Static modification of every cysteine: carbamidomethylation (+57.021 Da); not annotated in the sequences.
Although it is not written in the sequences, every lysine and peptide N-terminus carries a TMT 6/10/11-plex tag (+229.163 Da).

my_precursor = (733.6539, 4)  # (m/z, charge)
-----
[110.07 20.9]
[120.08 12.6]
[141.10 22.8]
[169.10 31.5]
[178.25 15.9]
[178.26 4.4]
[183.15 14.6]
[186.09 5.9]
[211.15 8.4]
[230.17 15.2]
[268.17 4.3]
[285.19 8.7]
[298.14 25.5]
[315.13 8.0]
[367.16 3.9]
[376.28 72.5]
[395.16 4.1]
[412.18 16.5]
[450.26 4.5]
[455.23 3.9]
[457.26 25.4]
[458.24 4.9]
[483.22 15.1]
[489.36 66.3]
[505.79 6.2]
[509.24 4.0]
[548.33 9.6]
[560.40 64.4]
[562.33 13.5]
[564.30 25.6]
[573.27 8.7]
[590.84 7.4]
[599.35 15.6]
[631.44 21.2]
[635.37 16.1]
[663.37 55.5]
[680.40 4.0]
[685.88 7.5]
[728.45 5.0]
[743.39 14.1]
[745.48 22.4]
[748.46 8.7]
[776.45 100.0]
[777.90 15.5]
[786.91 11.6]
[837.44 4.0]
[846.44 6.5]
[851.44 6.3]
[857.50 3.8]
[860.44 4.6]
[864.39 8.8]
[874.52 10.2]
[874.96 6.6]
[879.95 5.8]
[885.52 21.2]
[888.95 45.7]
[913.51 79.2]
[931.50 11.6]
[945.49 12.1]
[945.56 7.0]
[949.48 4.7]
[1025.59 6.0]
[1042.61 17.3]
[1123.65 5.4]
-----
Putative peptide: GYNVLHPIGW(+3.99)DSFGLPAENAAIK 0.90
Calculated mass: 2930.5696 Da; Explained intensity: 90%; Protein: Leucine--tRNA ligase (leuS, B8FUR3); Taxon: Desulfitobacterium hafniense
Annotated peaks: [(776.45, "b5"), (913.51, "b6"), (376.28, "y1"), (489.36, "y2"), (560.40, "y3"), (663.37, "b4"), (888.95, "b14++"), (169.10, "internal PA"), (564.30, "b3"), (298.14, "internal PAE"), (457.26, "b6++"), (141.10, "internal PA-CO"), (745.48, "y5"), (631.44, "y4"), (885.52, "a6"), (110.07, "Imm-H"), (1042.61, "y8"), (412.18, "internal PAEN"), (635.37, "a4"), (777.90, "b12-H2O++"), (230.17, "cleaved tag"), (483.22, "internal PAENA"), (183.15, "internal PI-CO"), (743.39, "b11++"), (562.33, "b8++"), (120.08, "Imm-F"), (945.49, "b15++"), (786.91, "b12++"), (874.52, "y6"), (573.27, "internal PIGW(+3.99)D"), (748.46, "a5"), (211.15, "internal PI"), (315.13, "internal AEN"), (685.88, "b10++"), (590.84, "b9++"), (945.56, "y7"), (851.44, "b13-H2O++"), (505.79, "b7++"), (1025.59, "y8-NH3"), (186.09, "internal NA"), (879.95, "b14-H2O++"), (1123.65, "b8"), (728.45, "y5-NH3"), (458.24, "internal PIGW(+3.99)"), (860.44, "b13++"), (450.26, "b2"), (268.17, "internal PIG"), (680.40, "y11++"), (857.50, "y6-NH3")]

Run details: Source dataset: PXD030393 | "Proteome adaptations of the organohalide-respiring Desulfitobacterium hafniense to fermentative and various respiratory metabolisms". Species of origin: Desulfitobacterium hafniense DCB-2. Sample details: strain: DCB-2; material: cells; extract: OFF-Gel peptide fraction; fraction: 05. Digest: trypsin. Mass spectrometer: Orbitrap Fusion Lumos. Fragmentation method: HCD.